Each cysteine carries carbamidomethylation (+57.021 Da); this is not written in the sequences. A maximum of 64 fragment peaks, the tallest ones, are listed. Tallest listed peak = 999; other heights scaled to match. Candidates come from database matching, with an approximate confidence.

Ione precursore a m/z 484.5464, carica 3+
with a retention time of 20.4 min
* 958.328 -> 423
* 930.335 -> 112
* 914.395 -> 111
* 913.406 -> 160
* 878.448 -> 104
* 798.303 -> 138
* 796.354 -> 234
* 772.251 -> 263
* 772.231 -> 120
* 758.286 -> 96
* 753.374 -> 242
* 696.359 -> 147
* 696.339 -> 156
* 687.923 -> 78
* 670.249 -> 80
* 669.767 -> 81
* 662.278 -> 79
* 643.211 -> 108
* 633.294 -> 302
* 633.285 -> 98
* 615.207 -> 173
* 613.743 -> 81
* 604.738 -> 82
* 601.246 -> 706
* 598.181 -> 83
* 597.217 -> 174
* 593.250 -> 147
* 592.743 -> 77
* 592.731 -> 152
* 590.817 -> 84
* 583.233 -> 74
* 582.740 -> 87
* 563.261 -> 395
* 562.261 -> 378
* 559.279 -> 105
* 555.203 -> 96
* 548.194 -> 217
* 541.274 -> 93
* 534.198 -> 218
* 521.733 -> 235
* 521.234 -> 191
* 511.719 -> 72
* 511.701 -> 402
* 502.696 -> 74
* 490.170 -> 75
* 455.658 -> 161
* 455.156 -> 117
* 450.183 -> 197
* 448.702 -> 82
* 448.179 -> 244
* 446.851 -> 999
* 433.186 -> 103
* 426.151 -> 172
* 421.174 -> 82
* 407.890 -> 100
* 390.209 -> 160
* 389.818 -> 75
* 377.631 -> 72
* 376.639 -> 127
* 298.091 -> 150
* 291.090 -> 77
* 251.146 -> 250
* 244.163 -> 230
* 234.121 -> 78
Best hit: IHCGACGHEWPK, 0.99
Matched intensity: 41%
Cleavages seen: 9 of 11
Measured neutral mass: 1450.617 Da
Order taken from the database: G4-A5, P11-K12
Ion assignments: 244.163 = y2 +PK, 559.279 = y4 +EW, 696.339 = y5 +H, 753.374 = y6 +G, 913.406 = y7 +C, 521.234 = y9^2 +GA, 601.246 = y10^2 +C, 669.767 = y11^2 +H, 446.851 = y11^3, 251.146 = b2 +IH, 511.701 = b9^2, 604.738 = b10^2 +W, 541.274 = y4-18, 592.731 = y10-17^2, 450.183 = b4-18, 502.696 = b9-18^2, 426.151 = int(HCGA), 521.733 = y9^2+i

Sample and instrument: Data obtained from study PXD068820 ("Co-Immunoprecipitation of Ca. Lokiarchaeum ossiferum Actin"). The sample under study is from Candidatus Lokiarchaeum ossiferum. Recorded for this sample: material: formaldehyde-crosslinked cell lysate; treatment: anti-Lokiactin antibody pull-down; extract: immunoprecipitation, on-bead digest. Enzyme: trypsin. Acquired on timsTOF HT.